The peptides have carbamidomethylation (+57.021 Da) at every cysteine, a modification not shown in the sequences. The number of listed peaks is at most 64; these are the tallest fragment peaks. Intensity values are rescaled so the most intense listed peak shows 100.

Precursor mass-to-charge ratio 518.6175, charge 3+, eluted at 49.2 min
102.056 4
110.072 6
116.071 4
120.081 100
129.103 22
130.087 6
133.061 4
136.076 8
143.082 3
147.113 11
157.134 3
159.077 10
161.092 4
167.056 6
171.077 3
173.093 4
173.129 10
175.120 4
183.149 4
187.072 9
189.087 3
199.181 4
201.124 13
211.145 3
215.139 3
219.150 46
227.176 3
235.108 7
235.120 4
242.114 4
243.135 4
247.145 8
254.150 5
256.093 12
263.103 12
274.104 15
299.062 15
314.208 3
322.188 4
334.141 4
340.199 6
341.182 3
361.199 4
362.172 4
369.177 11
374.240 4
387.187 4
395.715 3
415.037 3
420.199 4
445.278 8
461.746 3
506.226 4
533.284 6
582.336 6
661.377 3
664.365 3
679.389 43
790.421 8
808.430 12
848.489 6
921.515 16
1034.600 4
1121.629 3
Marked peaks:
mz,ion
147.113,y1 +K
374.240,y3 +NL
445.278,y4 +A
582.336,y5 +H
679.389,y6 +P
340.199,y6++
808.430,y7 +E
921.515,y8 +L
1034.600,y9 +L
1121.629,y10 +S
247.145,b2 +VF
362.172,b3 +D
129.103,y1-H2O
130.087,y1-NH3
790.421,y7-H2O
395.715,y7-H2O++
219.150,a2
159.077,AS internal
173.129,SL-CO internal
187.072,DA internal
199.181,LL-CO internal
201.124,SL internal
215.139,LE-CO internal
227.176,LL internal
235.108,FD-CO internal
235.120,PH internal
243.135,LE internal
256.093,DAS-H2O internal
263.103,FD internal
274.104,DAS internal
314.208,SLL internal
334.141,FDA internal
387.187,DASL internal
420.199,PHAN internal
533.284,PHANL internal
102.056,Imm-E
110.072,Imm-H
120.081,Imm-F
Candidate peptides:
1. VFDASLLEPHANLK: high
Molecular formula: C71H112N18O21 | Explained intensity: 79% | Bonds covered: 11 of 13 | Measured neutral mass: 1552.831 Da

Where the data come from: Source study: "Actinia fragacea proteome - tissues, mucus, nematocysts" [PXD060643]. The sample comes from Actinia fragacea. The sample: extract: SDT buffer protein extract, trypsin digest. Digestion of the proteins employed trypsin. The instrument in this experiment was Q Exactive HF; ions were fragmented by HCD.